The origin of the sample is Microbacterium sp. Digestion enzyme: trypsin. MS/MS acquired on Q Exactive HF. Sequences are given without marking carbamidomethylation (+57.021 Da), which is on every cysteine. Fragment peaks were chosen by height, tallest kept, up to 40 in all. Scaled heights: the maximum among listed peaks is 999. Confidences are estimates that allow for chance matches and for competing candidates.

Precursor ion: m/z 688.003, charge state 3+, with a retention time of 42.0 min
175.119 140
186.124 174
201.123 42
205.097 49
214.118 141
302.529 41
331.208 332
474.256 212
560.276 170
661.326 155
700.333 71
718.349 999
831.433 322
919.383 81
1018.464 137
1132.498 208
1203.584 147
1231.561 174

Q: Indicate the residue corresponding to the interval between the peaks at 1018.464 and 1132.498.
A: Subtraction gives 114.034, which matches the residue mass of asparagine (N) (114.043).

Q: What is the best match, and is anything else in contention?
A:
1. FGEGDRQEVNVIGTGGDVGR | 99%

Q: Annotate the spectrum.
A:
* 175.119 = y1
* 186.124 = VN-CO internal
* 205.097 = b2
* 214.118 = VN internal
* 331.208 = y3
* 560.276 = y6
* 661.326 = y7
* 700.333 = y8-H2O
* 718.349 = y8
* 831.433 = y9
* 919.383 = b8
* 1018.464 = b9
* 1132.498 = b10
* 1231.561 = b11

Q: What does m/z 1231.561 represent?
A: Peak m/z 1231.561 -> b11: the first 11 residues (FGEGDRQEVNV), charge 1+.

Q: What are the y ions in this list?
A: y1, y3, y6, y7, y8 and y9.